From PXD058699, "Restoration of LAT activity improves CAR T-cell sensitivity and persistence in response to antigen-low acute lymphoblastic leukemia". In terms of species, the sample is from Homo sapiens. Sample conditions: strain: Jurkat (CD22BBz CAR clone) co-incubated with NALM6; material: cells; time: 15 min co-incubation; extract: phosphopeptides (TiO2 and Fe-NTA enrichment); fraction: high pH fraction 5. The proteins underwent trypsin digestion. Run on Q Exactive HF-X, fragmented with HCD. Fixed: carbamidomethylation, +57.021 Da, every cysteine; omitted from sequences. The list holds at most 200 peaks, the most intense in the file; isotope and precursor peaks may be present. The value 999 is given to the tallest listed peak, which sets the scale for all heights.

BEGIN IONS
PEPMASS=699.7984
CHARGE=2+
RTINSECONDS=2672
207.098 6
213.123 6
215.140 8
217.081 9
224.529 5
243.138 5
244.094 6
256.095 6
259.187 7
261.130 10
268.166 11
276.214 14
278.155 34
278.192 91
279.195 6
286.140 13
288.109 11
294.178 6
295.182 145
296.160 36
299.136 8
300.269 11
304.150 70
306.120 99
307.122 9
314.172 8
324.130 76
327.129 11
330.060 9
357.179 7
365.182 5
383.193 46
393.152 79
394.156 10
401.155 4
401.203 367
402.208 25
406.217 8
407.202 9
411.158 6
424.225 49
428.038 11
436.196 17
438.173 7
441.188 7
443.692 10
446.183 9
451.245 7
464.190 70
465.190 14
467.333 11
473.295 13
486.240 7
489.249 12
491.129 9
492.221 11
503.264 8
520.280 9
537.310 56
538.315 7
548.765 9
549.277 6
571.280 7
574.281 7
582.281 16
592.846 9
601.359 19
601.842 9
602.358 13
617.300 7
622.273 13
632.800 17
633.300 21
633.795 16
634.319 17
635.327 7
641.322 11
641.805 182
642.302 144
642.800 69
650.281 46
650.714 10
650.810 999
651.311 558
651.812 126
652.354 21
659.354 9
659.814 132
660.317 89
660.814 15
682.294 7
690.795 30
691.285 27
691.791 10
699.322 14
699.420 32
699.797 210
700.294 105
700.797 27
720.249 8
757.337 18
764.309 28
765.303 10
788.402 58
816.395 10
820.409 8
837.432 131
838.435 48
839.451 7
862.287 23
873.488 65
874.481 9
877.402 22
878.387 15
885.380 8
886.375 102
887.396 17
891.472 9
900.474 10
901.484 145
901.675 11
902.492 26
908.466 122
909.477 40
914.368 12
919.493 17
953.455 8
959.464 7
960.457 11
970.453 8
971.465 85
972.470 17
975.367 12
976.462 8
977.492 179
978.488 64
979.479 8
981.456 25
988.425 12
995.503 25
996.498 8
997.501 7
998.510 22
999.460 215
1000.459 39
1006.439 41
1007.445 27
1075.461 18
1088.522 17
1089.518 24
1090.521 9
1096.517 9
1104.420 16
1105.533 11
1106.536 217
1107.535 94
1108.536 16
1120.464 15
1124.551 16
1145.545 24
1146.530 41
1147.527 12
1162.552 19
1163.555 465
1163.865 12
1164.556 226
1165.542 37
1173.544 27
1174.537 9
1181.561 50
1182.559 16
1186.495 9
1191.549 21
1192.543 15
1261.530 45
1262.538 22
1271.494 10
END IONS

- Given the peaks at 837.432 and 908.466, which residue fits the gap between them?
  They sit 71.034 apart, and that matches alanine (A) (residue mass 71.037).

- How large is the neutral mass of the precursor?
  It is 1397.582 Da, since (m/z − 1.00728) × 2 gives that value.

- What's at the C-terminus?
  Arginine, R.

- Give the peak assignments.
  650.810 parent-H3PO4 2+, 651.311 parent-H3PO4 2+ 13C, 1163.555 y10-H3PO4, 1164.556 y10-H3PO4 13C, 1106.536 y9-H3PO4, 699.797 parent 2+, 977.492 y8-H3PO4, 295.182 y2, 837.432 y6, 651.812 parent-H3PO4 2+ 13C2, 908.466 y7, 700.294 parent 2+ 13C, 306.120 b3-H2O, 1107.535 y9-H3PO4 13C, 393.152 b4-H3PO4, 324.130 b3, 464.190 b5-H3PO4, 978.488 y8-H3PO4 13C, 537.310 y4, 424.225 y3, 838.435 y6 13C, 1261.530 y10, 1006.439 b9-H3PO4, 909.477 y7 13C, 278.155 y2-NH3, 690.795 parent-H2O 2+, 764.309 b7-H3PO4, 691.285 parent-NH3 2+, 1007.445 b9-H3PO4 13C, 700.797 parent 2+ 13C2, 862.287 b7, 1262.538 y10 13C, 877.402 b8-H3PO4, 1075.461 y8, 634.319 y5-NH3, 582.281 y10-H3PO4 2+, 1108.536 y9-H3PO4 13C2, 1104.420 b9, 465.190 b5-H3PO4 13C, 975.367 b8, 489.249 y8-H3PO4 2+, 691.791 parent-NH3 2+ 13C, 394.156 b4-H3PO4 13C, 407.202 y3-NH3, 520.280 y4-NH3, 307.122 b3-H2O 13C, 491.129 b4, 1186.495 y9-H2O, 820.409 y6-NH3, 406.217 y3-H2O, 357.179 internal-NLE, 635.327 y5-NH3 13C, 538.315 y4 13C, 244.094 internal-EN

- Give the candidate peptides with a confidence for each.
  * HGES[+79.9663]AWNLENR[+6.0201] | 99%

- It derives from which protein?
  Phosphoglycerate mutase 1 (PGAM1, P18669), residues 11 to 21.

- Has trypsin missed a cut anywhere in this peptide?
  None were missed.

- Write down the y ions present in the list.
  y2, y3, y4, y6, y7, y8 and y10.